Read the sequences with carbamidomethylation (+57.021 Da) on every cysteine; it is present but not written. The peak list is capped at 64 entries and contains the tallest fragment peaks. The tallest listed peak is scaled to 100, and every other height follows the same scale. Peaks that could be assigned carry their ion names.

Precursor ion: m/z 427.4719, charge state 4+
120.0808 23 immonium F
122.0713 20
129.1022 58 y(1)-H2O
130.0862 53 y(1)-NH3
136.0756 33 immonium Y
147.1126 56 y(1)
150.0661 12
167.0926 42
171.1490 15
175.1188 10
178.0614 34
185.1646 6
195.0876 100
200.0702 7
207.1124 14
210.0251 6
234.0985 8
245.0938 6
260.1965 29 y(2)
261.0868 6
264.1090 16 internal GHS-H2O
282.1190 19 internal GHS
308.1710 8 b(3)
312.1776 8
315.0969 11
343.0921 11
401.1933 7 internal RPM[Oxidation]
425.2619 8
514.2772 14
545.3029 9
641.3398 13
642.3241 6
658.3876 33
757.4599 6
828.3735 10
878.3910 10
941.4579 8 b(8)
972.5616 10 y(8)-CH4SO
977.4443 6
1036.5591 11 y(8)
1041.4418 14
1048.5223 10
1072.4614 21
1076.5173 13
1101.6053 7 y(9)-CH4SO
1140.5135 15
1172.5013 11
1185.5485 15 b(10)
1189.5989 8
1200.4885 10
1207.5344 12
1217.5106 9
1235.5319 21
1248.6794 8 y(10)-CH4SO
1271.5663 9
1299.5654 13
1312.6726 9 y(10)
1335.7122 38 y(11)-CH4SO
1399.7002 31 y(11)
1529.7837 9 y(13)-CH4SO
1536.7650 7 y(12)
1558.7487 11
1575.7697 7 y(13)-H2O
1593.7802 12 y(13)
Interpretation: IGHSFENRPM[Oxidation]YVLK (98%)
Elemental formula: C77H119N21O21S; Calculated monoisotopic mass: 1705.8610 Da; Precursor error: -1.5 ppm; Explained intensity: 44%; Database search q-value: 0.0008; Protein's organism: Homo sapiens; Measured neutral mass: 1705.858 Da; Order taken from the database: F5-E6, N7-R8, P9-M10, Y11-V12

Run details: Biological source: Homo sapiens. The enzyme used for digestion was trypsin. MS/MS acquired on Q Exactive Plus. Peaks come from MaxQuant's processed lists, in which most multiply charged fragments are given as 1+.